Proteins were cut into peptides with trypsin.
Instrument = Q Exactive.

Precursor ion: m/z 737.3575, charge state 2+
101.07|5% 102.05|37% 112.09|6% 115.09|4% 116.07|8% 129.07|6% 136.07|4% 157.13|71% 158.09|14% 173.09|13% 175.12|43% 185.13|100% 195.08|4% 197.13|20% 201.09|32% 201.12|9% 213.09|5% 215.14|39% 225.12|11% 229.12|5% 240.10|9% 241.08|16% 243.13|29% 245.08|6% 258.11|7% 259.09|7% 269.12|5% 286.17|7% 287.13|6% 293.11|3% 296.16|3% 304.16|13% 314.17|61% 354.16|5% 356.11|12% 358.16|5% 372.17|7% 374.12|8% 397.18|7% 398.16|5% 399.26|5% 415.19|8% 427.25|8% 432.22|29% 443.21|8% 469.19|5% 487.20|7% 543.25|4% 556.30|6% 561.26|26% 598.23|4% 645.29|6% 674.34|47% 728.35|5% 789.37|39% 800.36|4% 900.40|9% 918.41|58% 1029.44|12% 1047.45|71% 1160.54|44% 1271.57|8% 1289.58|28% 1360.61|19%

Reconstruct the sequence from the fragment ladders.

The neutral mass of the precursor (m/z 737.3575, 2+) is 1472.700 Da.

y-ion ladder, read starting at the C-terminus, from H2O plus a proton (19.018):
y1 175.12: +156.10 = R
y2 304.16: +129.04 = E
y3 432.22: +128.06 = Q
y4 561.26: +129.04 = E
y5 674.34: +113.08 = L/I
y6 789.37: +115.03 = D
y7 918.41: +129.04 = E
y8 1047.45: +129.04 = E
y9 1160.54: +113.09 = L/I
y10 1289.58: +129.04 = E
y11 1360.61: +71.03 = A
Intact peptide (MH+) less the final y ion: 113.10 = L/I

b ladder, starting at 1.007 for a proton, read from the N-terminus:
b2 185.13: +184.12 = maybe A + L/I; order not shown
b3 314.17: +129.04 = E
b4 427.25: +113.08 = L/I
b5 556.30: +129.05 = E
b7 800.36: +244.06 = maybe D + E; order not shown

The spectrum is assigned to IAELEEDLEQER, calculated mass 1472.699 Da. Note that the steps do not separate L from I.

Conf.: 99%
Annotation: 175.12: y1, 304.16: y2, 432.22: y3, 561.26: y4, 674.34: y5, 789.37: y6, 918.41: y7, 1047.45: y8, 1160.54: y9, 1289.58: y10, 645.29: y10(2+), 1360.61: y11, 185.13: b2, 314.17: b3, 427.25: b4, 556.30: b5, 800.36: b7, 158.09: y1-NH3, 287.13: y2-NH3, 415.19: y3-NH3, 543.25: y4-H2O, 900.40: y7-H2O, 1029.44: y8-H2O, 1271.57: y10-H2O, 296.16: b3-H2O, 157.13: a2, 286.17: a3, 399.26: a4, 728.35: prec-H2O(2+), 173.09: internal-AE-CO, 201.09: internal-AE, 201.12: internal-DL-CO, 215.14: internal-EL-CO, 225.12: internal-EL-H2O, 229.12: internal-DL, 240.10: internal-EQ-H2O, 241.08: internal-EE-H2O, 243.13: internal-EL, 245.08: internal-ED, 258.11: internal-EQ, 259.09: internal-EE, 354.16: internal-ELE-H2O, 356.11: internal-EED-H2O, 358.16: internal-EDL, 372.17: internal-ELE, 374.12: internal-EED, 443.21: internal-AELE, 487.20: internal-LEED, 101.07: Imm-Q, 102.05: Imm-E, 112.09: Imm-R-NH3